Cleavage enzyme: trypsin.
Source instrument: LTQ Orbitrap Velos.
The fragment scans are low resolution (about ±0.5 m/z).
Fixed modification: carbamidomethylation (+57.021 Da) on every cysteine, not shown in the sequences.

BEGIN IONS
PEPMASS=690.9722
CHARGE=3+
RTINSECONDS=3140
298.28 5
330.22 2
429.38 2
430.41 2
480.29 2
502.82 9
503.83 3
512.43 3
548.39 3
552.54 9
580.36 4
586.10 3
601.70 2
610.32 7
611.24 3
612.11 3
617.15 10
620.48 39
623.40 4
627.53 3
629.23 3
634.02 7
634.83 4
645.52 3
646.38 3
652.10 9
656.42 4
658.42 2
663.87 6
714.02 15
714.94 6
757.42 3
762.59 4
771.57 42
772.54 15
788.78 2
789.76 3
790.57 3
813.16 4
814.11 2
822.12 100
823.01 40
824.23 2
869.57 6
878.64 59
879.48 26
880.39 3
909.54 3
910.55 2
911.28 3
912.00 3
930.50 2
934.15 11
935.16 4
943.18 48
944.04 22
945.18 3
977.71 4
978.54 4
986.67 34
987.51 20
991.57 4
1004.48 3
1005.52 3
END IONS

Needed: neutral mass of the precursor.
2069.895 Da, from (m/z − 1.00728) × 3.

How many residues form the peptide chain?
The peptide is 18 residues long.

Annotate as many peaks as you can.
{"b4": 429.38, "y4": 480.29, "y9^2+": 502.82, "y10^2+": 552.54, "y5": 617.15, "y17-H2O^3+": 652.10, "y12^2+": 714.02, "y13^2+": 771.57, "y14^2+": 822.12, "y15^2+": 878.64, "y16-H2O^2+": 934.15, "y16^2+": 943.18, "y17^2+": 986.67, "y9": 1004.48}

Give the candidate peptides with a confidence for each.
* VSELTDCYVSGWGHTGM[Oxidation]R: 99%

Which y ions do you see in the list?
y4, y5, y9, y10, y12, y13, y14, y15, y16 and y17.

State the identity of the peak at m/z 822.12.
The identity of the m/z 822.12 peak is y14^2+: the last 14 residues (TDCYVSGWGHTGMR), charge 2+.

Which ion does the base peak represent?
Identity of m/z 822.12: y14^2+ - the last 14 residues (TDCYVSGWGHTGMR), charge 2+.

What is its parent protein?
Acrosin (ACRL, A0A8V0Y0N1), residues 171 to 188 (shared; other genes: 1).